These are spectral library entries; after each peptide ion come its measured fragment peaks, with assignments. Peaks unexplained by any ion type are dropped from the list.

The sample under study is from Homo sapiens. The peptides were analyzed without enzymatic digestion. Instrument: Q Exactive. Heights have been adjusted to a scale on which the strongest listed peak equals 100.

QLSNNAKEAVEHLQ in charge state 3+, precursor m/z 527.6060
(101.07 14) [a1]
(102.06 22) [immonium E]
(110.07 100) [immonium H]
(129.07 12) [y1-H2O]
(130.05 17) [y1-NH3]
(147.08 41) [y1]
(200.14 8) [int(AK)]
(202.08 10) [int(SN)]
(214.16 21) [a2]
(224.14 6) [b2-H2O]
(225.12 14) [b2-NH3]
(249.10 6) [int(EH-H2O)]
(251.15 11) [int(HL)]
(260.16 27) [y2]
(267.11 11) [int(EH)]
(380.20 18) [y3-NH3]
(397.22 17) [y3]
(512.78 12) [y9(2+)]
(521.94 18) [prec-NH3(3+)]
(539.26 15) [b5-H2O]
(569.79 12) [y10(2+)]
(583.80 13) [b11-H2O(2+)]
(610.30 33) [b6-H2O]
(611.28 16) [b6-NH3]
(625.34 26) [y5]
(652.82 3) [b12-NH3(2+)]
(661.82 9) [y12-NH3(2+)]
(679.34 14) [y6-NH3]
(696.36 21) [y6]
(709.37 5) [b13-NH3(2+)]
(807.41 15) [y7-H2O]
(825.41 34) [y7]
(953.50 16) [y8]
(1252.63 33) [y11]
(1303.64 48) [b12-H2O]
(1339.66 71) [y12]
(1416.73 28) [b13-H2O]
Probability correct: 0.99

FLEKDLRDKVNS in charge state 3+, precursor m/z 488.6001
(102.05 10) [immonium E]
(106.05 10) [y1]
(120.08 100) [immonium F]
(202.08 7) [y2-H2O]
(203.07 10) [y2-NH3]
(215.14 7) [int(LE-CO)]
(220.09 9) [y2]
(233.17 48) [a2]
(243.13 5) [int(LE)]
(261.16 14) [b2]
(407.73 11) [y7-NH3(2+)]
(518.29 10) [b4]
(537.79 10) [y9(2+)]
(593.32 12) [y10-H2O(2+)]
(593.81 11) [y10-NH3(2+)]
(633.32 29) [b5]
(650.34 9) [y11-NH3(2+)]
(831.47 88) [y7]
(1203.64 60) [y10]
(1316.71 39) [y11]
(1463.80 26) [prec]
Probability correct: 0.99